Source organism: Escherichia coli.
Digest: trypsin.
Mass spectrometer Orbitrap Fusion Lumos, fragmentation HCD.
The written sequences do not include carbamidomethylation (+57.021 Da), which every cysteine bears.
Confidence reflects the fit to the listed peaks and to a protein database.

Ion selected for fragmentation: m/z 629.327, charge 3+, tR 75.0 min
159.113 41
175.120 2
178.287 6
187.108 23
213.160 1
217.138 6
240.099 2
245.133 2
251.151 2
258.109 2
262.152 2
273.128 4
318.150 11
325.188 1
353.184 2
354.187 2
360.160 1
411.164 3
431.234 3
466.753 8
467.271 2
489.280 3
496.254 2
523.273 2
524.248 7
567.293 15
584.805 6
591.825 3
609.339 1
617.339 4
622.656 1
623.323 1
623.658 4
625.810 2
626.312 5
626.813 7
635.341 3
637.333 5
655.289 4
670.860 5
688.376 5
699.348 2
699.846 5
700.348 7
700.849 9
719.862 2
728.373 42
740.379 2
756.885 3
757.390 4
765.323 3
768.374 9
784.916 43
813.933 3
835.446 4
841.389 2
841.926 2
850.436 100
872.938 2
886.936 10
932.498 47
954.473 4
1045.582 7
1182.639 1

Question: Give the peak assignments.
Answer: y1 +R at 175.120 | y2 +S at 262.152 | y4 +NI at 489.280 | y5 +Q at 617.339 | y6 +A at 688.376 | y7 +F at 835.446 | y8 +P at 932.498 | y8++ at 466.753 | y9 +L at 1045.582 | y10 +H at 1182.639 | y10++ at 591.825 | y11++ +S at 635.341 | y12++ +A at 670.860 | y13++ +D at 728.373 | y14++ +I at 784.916 | y15++ +M at 850.436 | y15+++ at 567.293 | b2 +SV at 187.108 | b3 +M at 318.150 | b4 +I at 431.234 | b8 at 841.389 | b9 +L at 954.473 | b13++ at 699.348 | y13-NH3++ at 719.862 | y15-NH3++ at 841.926 | b12-H2O++ at 626.312 | a2 at 159.113 | precursor-H2O+++ at 623.323 | int(MI-CO) at 217.138 | int(MI) at 245.133 | int(HL) at 251.151 | int(MID) at 360.160 | int(DASH) at 411.164 | b12-H2O++ iso1 at 626.813

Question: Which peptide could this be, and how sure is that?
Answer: SVMIDASHLPFAQNISR
Match confidence: 99%